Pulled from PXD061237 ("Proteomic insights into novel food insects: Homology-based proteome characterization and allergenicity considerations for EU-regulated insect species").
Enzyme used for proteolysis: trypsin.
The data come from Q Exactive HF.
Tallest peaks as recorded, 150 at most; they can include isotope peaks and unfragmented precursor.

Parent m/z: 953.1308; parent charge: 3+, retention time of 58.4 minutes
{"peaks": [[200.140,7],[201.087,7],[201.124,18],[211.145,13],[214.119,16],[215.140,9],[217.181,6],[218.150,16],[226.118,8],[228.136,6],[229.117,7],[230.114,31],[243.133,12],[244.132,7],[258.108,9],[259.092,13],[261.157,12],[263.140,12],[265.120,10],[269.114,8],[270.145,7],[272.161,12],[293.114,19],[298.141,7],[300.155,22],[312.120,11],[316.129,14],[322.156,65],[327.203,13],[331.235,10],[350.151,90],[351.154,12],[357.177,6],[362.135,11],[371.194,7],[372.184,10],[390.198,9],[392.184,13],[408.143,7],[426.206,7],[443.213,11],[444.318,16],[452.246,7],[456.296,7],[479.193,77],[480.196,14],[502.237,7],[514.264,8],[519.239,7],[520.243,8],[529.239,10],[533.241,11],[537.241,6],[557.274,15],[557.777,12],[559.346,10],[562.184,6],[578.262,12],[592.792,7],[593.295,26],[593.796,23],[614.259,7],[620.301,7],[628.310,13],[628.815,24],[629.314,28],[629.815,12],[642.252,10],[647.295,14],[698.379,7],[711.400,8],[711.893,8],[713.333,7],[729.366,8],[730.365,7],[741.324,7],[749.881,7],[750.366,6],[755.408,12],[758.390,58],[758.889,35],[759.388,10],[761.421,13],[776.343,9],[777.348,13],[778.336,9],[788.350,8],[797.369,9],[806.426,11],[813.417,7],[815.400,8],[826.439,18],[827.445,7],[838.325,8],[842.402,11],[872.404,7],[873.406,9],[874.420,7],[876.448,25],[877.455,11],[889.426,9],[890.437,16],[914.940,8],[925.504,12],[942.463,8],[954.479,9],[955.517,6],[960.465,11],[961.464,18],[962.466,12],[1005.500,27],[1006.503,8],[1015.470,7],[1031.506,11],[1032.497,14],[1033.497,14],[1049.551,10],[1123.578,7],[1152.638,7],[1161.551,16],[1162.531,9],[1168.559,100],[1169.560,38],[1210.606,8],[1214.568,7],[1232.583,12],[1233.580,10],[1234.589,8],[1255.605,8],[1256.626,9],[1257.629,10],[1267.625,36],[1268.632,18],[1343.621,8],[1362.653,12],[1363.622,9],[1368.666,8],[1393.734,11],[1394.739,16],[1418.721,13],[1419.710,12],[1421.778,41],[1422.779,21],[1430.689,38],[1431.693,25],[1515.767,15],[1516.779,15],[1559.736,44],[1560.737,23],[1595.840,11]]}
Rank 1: unidentified
Neutral mass: 2856.371 Da